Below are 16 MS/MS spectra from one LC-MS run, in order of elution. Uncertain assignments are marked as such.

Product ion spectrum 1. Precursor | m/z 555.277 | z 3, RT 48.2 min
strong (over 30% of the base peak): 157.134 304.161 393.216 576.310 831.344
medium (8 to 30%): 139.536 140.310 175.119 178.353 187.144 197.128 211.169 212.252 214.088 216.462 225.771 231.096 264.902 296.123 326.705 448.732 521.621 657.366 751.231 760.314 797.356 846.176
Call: no peptide assigned

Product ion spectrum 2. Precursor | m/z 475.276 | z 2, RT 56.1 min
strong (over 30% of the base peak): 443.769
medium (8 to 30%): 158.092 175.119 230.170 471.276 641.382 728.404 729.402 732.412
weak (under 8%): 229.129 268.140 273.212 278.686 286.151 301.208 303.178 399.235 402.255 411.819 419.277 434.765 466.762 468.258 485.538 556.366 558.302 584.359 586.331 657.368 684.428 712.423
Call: no reliable match

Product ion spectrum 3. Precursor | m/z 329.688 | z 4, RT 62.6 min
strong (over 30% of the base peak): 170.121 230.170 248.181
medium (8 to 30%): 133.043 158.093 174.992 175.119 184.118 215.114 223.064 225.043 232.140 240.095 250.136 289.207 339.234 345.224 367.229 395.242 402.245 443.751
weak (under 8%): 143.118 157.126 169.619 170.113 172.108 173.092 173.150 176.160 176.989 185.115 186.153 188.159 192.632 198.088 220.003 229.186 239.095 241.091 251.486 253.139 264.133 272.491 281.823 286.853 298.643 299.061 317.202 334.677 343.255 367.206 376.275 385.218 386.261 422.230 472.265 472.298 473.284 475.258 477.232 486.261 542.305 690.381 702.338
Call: unassigned

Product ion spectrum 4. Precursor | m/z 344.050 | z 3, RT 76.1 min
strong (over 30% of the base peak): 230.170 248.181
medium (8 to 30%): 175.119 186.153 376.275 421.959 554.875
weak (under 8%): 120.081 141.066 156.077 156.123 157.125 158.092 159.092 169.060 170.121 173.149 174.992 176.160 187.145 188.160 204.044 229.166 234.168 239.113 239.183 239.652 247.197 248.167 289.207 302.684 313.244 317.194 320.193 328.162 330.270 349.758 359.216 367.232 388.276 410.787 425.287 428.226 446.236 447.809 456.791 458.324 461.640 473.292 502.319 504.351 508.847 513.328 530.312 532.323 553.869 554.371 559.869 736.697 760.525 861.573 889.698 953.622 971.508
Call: no confident match

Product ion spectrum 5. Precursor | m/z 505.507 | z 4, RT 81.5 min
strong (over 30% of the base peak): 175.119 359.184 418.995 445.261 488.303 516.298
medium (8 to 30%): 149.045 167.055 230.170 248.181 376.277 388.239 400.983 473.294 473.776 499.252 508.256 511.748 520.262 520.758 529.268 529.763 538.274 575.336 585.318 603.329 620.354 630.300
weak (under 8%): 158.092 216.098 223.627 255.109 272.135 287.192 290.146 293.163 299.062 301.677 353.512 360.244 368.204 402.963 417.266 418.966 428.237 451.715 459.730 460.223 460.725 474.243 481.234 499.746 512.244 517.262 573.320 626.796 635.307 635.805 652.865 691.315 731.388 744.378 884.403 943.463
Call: no reliable match

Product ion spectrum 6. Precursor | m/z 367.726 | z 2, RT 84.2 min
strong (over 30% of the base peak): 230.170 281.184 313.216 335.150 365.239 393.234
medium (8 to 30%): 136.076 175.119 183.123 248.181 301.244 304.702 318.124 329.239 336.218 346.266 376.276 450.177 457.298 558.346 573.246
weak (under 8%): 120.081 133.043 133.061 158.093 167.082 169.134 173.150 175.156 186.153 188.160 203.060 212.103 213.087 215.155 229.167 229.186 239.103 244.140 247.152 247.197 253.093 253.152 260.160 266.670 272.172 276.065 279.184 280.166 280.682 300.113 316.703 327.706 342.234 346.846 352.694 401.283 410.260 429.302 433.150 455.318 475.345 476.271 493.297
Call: no confident match

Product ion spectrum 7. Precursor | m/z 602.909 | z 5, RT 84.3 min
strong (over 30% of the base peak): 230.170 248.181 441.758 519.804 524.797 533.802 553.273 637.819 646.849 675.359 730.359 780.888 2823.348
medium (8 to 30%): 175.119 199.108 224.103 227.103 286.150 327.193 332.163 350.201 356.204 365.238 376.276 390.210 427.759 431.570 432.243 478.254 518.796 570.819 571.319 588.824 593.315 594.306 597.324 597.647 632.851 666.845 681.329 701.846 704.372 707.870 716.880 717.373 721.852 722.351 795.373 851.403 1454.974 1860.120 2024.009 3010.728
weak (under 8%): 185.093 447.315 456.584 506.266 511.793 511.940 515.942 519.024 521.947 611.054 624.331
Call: no peptide assigned

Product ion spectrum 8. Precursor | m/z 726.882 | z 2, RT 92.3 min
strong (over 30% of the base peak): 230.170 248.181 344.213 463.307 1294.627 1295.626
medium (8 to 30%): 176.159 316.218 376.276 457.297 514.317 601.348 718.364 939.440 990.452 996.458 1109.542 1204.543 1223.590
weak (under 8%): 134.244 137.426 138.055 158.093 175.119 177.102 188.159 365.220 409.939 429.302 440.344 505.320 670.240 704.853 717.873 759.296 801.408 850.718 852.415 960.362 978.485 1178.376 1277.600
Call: no confident match

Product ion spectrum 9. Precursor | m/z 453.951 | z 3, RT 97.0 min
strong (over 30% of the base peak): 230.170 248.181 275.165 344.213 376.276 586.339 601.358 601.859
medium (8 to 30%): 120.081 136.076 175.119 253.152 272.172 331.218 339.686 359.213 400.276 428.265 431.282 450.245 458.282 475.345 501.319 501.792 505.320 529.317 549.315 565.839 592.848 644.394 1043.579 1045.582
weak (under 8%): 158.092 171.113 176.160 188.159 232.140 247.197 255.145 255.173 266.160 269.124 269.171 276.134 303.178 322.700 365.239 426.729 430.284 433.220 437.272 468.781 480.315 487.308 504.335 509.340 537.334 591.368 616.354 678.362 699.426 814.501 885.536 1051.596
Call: (+229.16)-EVAGLREK(+229.16) (very high)
Backbone bonds with an ion: 7 of 7 | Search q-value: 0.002
Fragment annotation: 230.170 [tag ion] | 322.700 [y(3)-NH3++] | 359.213 [b(1)] | 376.276 [y(1)] | 428.265 [b(6)++] | 430.284 [a(2)] | 458.282 [b(2)] | 487.308 [y(2)-H2O] | 501.319 [y(7)++] | 505.320 [y(2)] | 529.317 [b(3)] | 586.339 [b(4)] | 644.394 [y(3)-NH3] | 699.426 [b(5)] | 814.501 [y(5)-NH3] | 885.536 [y(6)-NH3]

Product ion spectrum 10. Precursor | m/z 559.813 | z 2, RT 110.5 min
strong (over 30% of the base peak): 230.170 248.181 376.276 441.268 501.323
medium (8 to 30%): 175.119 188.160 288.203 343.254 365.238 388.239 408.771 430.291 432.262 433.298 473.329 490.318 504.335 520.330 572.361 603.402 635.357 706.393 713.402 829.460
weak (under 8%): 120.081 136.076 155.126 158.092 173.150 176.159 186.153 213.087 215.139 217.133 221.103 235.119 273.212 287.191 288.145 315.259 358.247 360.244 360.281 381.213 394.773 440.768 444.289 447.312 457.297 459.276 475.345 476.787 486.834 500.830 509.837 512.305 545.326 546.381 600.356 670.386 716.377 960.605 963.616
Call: unidentified

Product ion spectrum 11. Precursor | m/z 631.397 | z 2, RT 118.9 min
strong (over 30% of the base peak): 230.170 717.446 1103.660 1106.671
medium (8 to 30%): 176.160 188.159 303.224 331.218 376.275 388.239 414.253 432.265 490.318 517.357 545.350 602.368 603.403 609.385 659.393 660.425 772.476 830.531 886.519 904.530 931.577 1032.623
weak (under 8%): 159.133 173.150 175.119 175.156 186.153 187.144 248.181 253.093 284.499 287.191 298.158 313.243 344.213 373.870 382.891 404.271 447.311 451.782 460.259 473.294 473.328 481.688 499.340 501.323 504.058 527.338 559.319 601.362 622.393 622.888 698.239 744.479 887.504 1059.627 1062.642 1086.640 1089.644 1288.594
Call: (+229.16)-TLTNLNK(+229.16) (very low)
Fragment annotation: 230.170 [tag ion] | 303.224 [a(1)] | 331.218 [b(1)] | 376.275 [y(1)] | 473.294 [y(2)-NH3] | 490.318 [y(2)] | 517.357 [a(3)] | 527.338 [b(3)-H2O] | 545.350 [b(3)] | 603.403 [y(3)] | 622.393 [parent-H2O++] | 622.888 [parent-NH3++] | 659.393 [b(4)] | 717.446 [y(4)] | 744.479 [a(5)] | 772.476 [b(5)] | 886.519 [b(6)] | 931.577 [y(6)]

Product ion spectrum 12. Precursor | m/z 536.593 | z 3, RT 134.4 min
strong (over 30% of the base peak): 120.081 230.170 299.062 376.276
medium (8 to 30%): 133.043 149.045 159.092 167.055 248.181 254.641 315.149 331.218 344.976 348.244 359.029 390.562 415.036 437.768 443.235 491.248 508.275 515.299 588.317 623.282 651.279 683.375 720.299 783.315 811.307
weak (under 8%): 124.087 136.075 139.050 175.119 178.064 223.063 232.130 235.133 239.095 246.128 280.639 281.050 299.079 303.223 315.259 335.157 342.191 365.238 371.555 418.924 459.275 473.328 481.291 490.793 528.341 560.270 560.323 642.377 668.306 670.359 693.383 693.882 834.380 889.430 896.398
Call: (+229.16)-TQEWDEFPNGR (low) / (+229.16)-TC(+57.02)C(+57.02)C(+57.02)LFC(+57.02)K(+229.16) picked at isotope +1 (very low)
More than one peptide fits the precursor and some of the fragments.
Fragment annotation (top candidate): 120.081 [imm(F)] | 159.092 [imm(W)] | 175.119 [y(1)] | 230.170 [tag ion] | 303.223 [a(1)] | 331.218 [b(1)] | 443.235 [y(4)] | 459.275 [b(2)] | 560.323 [a(3)] | 588.317 [b(3)] | 834.380 [y(7)] | 889.430 [b(5)]

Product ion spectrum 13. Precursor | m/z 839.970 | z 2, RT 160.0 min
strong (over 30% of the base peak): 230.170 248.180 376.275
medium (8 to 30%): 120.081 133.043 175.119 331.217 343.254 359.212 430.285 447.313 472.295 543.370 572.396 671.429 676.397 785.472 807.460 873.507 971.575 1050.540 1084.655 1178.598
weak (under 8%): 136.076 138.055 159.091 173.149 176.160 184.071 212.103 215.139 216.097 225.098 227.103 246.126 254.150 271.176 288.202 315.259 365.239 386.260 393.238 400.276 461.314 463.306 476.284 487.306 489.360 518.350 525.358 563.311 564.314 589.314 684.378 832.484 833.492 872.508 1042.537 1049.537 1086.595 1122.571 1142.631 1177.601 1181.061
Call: unassigned

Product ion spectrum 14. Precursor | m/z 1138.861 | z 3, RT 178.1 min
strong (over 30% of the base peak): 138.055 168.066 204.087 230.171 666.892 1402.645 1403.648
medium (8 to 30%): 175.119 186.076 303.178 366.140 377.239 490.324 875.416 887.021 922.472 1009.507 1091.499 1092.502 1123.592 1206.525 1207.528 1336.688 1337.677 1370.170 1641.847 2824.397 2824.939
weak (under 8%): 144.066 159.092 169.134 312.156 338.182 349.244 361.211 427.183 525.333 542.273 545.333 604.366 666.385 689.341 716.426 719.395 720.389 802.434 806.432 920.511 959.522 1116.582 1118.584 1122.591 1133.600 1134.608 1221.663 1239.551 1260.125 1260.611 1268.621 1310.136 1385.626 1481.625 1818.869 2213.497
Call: no peptide assigned

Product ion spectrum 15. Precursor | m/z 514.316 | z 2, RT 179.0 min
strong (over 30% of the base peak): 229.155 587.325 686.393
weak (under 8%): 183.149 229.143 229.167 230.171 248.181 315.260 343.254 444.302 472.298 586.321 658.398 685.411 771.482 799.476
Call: unknown

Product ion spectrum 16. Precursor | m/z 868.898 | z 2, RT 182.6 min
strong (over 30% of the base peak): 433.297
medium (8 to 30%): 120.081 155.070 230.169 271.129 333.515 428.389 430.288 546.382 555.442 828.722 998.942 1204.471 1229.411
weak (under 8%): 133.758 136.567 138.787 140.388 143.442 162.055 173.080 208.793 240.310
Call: not identified

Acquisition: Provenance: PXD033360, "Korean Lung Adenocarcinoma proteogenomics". The origin of the sample is Homo sapiens. Conditions of this sample: material: lung tissue; clinical group: never-smoker lung adenocarcinoma without EGFR or ALK alteration; extract: tryptic peptides, high-pH reversed-phase fraction, global proteome; fraction: 16. The proteins underwent trypsin digestion. These are HCD spectra acquired on Q Exactive.